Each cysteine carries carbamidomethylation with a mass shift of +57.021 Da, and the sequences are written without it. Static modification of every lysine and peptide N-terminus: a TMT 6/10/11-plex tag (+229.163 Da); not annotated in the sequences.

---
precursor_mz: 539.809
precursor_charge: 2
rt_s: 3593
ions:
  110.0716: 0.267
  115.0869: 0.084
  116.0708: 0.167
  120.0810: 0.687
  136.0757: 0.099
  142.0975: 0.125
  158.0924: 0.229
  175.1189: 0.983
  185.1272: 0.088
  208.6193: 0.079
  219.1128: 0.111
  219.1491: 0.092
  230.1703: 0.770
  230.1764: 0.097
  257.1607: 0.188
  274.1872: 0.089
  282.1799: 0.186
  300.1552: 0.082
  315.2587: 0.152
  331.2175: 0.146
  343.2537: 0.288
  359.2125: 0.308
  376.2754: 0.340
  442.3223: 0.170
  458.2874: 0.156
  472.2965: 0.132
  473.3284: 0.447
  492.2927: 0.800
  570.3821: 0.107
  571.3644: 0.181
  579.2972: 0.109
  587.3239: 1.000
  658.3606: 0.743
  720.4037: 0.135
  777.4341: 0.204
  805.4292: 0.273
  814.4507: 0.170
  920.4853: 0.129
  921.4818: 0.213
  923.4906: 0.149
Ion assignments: 175.1189 y1 | 274.1872 y2 | 492.2927 y4 | 720.4037 y6 | 359.2125 b1 | 472.2965 b2 | 587.3239 b3 | 658.3606 b4 | 805.4292 b5 | 158.0924 y1-NH3 | 257.1607 y2-NH3 | 331.2175 a1 | 777.4341 a5 | 219.1128 AF internal | 300.1552 IDA internal | 120.0810 imm. F | 230.1703 whole tag
Peptide call: EIDAFVR
How sure: high
PTMs: only the fixed ones; Share of listed intensity explained: 64%; Bond coverage: 6 of 6; From protein: Choline dehydrogenase, mitochondrial (CHDH, Q8NE62); Residues: 497-503; Order taken from the database: none

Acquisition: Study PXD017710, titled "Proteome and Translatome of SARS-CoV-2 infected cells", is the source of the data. Sample organism: Homo sapiens. Human cells were infected with SARS-CoV-2 and their proteome and translatome were profiled at 2, 6, 10 and 24 hours after infection. Samples were multiplexed with TMT labelling, with a bridge channel of control sample, and the pooled multiplex was fractionated by high-pH reversed-phase chromatography. Experimental condition: run type: fraction series; material: cells; fraction: 3. Proteolysis was carried out with trypsin. Spectra were acquired by HCD fragmentation; the instrument was Q Exactive HF.